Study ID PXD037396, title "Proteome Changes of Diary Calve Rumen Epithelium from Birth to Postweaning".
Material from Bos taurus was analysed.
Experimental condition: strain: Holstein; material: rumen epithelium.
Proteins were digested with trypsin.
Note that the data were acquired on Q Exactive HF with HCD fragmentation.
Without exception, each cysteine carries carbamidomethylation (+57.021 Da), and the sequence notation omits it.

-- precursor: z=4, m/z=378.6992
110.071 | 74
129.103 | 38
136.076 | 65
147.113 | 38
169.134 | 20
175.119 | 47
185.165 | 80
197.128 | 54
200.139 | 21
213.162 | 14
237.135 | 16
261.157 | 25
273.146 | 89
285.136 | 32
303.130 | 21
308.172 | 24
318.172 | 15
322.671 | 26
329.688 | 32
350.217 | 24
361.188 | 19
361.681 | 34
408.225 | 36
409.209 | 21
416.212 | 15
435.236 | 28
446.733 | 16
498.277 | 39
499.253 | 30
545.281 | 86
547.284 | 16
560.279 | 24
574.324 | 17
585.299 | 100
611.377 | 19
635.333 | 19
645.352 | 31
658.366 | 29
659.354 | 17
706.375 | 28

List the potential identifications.
STNIVYQAHHVSR
Match probability: 99%

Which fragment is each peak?
y1 at 175.119 | y4 at 498.277 | y5 at 635.333 | y5 2+ at 318.172 | y6 at 706.375 | y8 2+ at 499.253 | b3 at 303.130 | b4 at 416.212 | y7-NH3 2+ at 409.209 | Imm-H at 110.071 | Imm-Y at 136.076

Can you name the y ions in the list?
y1, y4, y5, y6 and y8.

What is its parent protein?
3'-phosphoadenosine 5'-phosphosulfate synthase 2 (PAPSS2, A0AAA9SQ55), residues 16 to 28.

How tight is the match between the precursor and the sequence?
The calculated m/z equals 378.6983; accordingly, the error equals +2.4 ppm.